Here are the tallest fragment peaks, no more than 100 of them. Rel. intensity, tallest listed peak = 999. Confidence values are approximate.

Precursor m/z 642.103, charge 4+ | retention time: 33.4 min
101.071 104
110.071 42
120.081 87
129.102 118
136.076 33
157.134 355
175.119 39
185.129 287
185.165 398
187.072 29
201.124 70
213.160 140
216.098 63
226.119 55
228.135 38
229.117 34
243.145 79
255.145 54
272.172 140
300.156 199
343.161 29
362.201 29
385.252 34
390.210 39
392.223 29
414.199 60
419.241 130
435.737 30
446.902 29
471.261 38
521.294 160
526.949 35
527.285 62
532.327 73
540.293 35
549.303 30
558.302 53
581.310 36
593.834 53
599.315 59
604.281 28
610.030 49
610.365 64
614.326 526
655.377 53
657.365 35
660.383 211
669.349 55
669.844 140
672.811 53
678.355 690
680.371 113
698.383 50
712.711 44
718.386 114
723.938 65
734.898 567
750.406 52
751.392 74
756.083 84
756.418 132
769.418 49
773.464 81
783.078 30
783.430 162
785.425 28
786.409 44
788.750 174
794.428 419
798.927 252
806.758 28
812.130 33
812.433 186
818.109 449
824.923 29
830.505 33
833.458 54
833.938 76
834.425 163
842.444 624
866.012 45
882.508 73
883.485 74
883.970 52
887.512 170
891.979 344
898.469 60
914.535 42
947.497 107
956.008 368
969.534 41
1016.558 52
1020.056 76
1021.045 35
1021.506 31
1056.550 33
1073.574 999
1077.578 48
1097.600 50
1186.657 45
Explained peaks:
101.071,immonium Q
157.134,a(2)
175.119,y(1)
185.129,b(2)
187.072,internal-AD
201.124,internal-DL-28
216.098,internal-SQ
226.119,internal-QP
228.135,internal-LN
229.117,internal-DL
243.145,internal-NK
255.145,y(2)-17
272.172,y(2)
300.156,b(3)
343.161,internal-DLN
392.223,b(7)^2
414.199,internal-ADLN
521.294,y(9)^2
527.285,b(5)
540.293,y(5)-18
549.303,b(10)^2
558.302,y(5)
614.326,y(11)^2
655.377,b(6)
657.365,y(6)
669.349,y(12)-18^2
669.844,y(12)-17^2
678.355,y(12)^2
680.371,y(18)^3
698.383,b(13)^2
718.386,y(19)^3
734.898,y(13)^2
756.083,y(20)^3
756.418,y(20)^3 13C
783.430,b(7)
786.409,y(7)
794.428,y(21)^3
798.927,y(14)^2
812.433,b(15)^2
818.109,y(22)^3
833.938,y(15)-17^2
842.444,y(15)^2
882.508,b(8)
891.979,y(16)^2
947.497,y(17)-17^2
956.008,y(17)^2
969.534,b(9)
1020.056,y(18)^2
1097.600,b(10)
Matches: {"IADLNKQVSQLQGEVREVASQPR": 0.99}
Mods: none
Matched intensity: 64%
Protein: Uncharacterized protein (Amuc_1426, B2UKX5)
Location: 207-229
Species: Akkermansia muciniphila
Precursor neutral mass: 2564.383 Da
Order not fixed by the main ion series: A19-Q21

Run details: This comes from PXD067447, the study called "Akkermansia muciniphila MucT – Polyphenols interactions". Source species: Akkermansia muciniphila ATCC BAA-835. Sample conditions: strain: MucT (ATCC BAA-835); material: cells; medium: basal medium; treatment: vehicle control; time: 12 h. The digest was prepared with trypsin. Run on Orbitrap Exploris 480, fragmented with HCD.